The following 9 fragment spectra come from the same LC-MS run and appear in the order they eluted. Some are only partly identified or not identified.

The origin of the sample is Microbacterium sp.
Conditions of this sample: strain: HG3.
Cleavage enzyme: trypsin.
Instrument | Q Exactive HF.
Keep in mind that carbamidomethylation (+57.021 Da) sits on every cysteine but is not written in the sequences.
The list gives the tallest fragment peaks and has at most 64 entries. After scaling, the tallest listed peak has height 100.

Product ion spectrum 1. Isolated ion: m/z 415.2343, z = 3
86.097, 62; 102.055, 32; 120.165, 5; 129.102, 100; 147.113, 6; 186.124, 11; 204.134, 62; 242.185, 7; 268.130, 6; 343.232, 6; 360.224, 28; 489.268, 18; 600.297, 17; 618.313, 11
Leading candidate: IKTPSVEEGVGK
Conf.: 99%
Observed mass: 1242.681 Da
Assignments: y1 147.113 | y2 204.134 | y4 360.224 | y5 489.268 | y6 618.313 | b2 242.185 | b3 343.232 | y1-H2O 129.102 | y2-H2O 186.124 | y6-H2O 600.297 | imm L/I 86.097 | imm E 102.055

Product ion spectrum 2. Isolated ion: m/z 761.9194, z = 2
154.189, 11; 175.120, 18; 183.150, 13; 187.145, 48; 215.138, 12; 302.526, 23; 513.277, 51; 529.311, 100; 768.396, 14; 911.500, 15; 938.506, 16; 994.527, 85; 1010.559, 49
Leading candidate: RIAGDVPAVDSPIGR
Conf.: 75%
Could also be: RVAGEVPAVDSPIGR - 15%
Different peptides fit this precursor.
Observed mass: 1521.824 Da
Assignments, assuming the first: y1 175.120 | y5 529.311 | y9 911.500 | y10 1010.559 | b5 513.277 | b10 994.527

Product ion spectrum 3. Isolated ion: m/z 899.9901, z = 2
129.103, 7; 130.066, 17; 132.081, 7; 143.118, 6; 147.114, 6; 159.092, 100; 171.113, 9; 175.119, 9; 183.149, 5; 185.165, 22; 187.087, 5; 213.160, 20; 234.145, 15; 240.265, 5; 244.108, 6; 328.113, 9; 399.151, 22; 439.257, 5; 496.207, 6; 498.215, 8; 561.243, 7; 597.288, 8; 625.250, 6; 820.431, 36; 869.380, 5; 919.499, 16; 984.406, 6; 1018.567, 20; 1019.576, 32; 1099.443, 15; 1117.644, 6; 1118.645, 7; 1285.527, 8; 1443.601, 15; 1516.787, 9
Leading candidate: VIAPDDAVVVPFTAQTR
Conf.: 90%
Observed mass: 1797.966 Da
Assignments: y1 175.119 | y7 820.431 | y8 919.499 | y9 1018.567 | y10 1117.644 | b2 213.160 | a2 185.165 | internal PDD 328.113 | internal APDD 399.151 | internal PDDAVV 597.288 | y10 isotope 1118.645
Probably mixed in: VAWGTSVDDMIEM[+15.9949]DSK [z=2] - y1 147.114 | b2 171.113 | y2 234.145 | y4 496.207 | y5 625.250 | y8 984.406 | y11 1285.527 | y13 1443.601

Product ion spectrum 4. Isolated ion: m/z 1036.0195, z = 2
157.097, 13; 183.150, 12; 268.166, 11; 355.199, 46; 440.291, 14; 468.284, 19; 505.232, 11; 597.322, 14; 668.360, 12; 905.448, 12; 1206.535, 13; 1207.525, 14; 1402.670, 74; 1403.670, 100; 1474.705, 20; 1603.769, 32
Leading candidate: SPLGIEAPVGEDGVMLSGGER as its M+1 isotope
Conf.: 90%
Observed mass: 2070.024 Da (M+1 peak)
Assignments: y5 505.232 | y9 905.448 | y12 1206.535 | y14 1402.670 | b4 355.199 | b5 468.284 | b6 597.322 | b7 668.360 | a2 157.097 | internal PLG 268.166 | y14 isotope 1403.670

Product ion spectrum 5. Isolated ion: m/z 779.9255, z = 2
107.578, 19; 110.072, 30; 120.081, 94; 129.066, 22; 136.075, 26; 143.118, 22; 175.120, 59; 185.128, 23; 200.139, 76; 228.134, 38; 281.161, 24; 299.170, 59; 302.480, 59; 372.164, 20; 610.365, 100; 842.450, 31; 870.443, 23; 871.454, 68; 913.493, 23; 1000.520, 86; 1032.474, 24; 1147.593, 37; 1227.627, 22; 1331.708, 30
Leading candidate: QVALFSATMPPQIR
Conf.: 99%
Observed mass: 1557.836 Da
Assignments: y1 175.120 | y5 610.365 | y7 842.450 | y8 913.493 | y9 1000.520 | y10 1147.593 | y12 1331.708 | b2 228.134 | b3 299.170 | b3-H2O 281.161 | a2 200.139 | internal AL 185.128 | imm F 120.081

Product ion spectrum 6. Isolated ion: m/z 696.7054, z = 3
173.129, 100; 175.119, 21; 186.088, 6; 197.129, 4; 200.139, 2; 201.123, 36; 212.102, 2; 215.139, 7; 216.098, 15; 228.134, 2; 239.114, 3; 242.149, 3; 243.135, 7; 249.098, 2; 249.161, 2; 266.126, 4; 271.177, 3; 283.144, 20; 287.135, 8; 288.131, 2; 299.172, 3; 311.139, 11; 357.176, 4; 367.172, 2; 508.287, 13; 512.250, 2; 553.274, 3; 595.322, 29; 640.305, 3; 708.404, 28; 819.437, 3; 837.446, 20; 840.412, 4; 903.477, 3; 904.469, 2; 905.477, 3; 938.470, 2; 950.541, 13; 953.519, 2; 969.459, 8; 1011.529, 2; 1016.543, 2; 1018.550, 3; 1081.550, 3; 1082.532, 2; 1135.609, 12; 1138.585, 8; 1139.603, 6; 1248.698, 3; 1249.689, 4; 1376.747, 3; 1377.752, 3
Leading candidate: SLSSVTHQLGQLELSGYLR
Conf.: 99%
From protein: Transcriptional repressor LexA (lexA, A0ACD4BA05); Observed mass: 2087.094 Da
Assignments: y1 175.119 | y4 508.287 | y5 595.322 | y6 708.404 | y7 837.446 | y8 950.541 | y10 1135.609 | y11 1248.698 | y12 1376.747 | b2 201.123 | b8 840.412 | b11 1138.585 | b16++ 819.437 | y2-NH3 271.177 | b4-H2O 357.176 | a2 173.129 | internal GQ 186.088 | internal LE-CO 215.139 | internal TH 239.114 | internal QL 242.149 | internal LE 243.135 | internal HQ 266.126 | internal QLG 299.172 | internal THQ 367.172 | y12 isotope 1377.752

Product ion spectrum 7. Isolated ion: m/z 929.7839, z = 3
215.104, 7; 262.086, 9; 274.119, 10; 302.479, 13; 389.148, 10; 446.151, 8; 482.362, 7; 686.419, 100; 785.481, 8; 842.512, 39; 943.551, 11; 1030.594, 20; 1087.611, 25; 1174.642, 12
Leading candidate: GSDGEVFGDDLYVASTSGSTGVPTTVIR
Conf.: 90%
Observed mass: 2786.330 Da
Assignments: y6 686.419 | y7 785.481 | y8 842.512 | y9 943.551 | y10 1030.594 | y11 1087.611 | y12 1174.642 | b5 446.151

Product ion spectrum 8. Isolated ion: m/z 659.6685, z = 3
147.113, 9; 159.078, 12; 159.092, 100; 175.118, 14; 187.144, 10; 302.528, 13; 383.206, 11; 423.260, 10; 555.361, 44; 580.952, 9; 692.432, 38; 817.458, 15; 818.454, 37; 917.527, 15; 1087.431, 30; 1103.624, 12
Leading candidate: MPVVDDEADDVVGVLYLK
Conf.: 60%
Observed mass: 1975.984 Da
Assignments: y1 147.113 | y3 423.260 | y6 692.432 | b10 1087.431

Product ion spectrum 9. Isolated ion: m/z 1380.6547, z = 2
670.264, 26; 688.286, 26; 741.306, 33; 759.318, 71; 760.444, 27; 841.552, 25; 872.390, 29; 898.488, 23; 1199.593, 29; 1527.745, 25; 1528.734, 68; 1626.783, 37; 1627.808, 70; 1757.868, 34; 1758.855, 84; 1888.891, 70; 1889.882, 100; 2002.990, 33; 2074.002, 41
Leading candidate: ADGTEDVAIMMVEAEATEHSWNLIK
Conf.: 90%
Observed mass: 2759.295 Da
Assignments: y6 760.444 | y13 1527.745 | y14 1626.783 | y15 1757.868 | y16 1888.891 | b7 688.286 | b8 759.318 | b9 872.390 | y21-H2O++ 1199.593 | b7-H2O 670.264 | b8-H2O 741.306 | y16 isotope 1889.882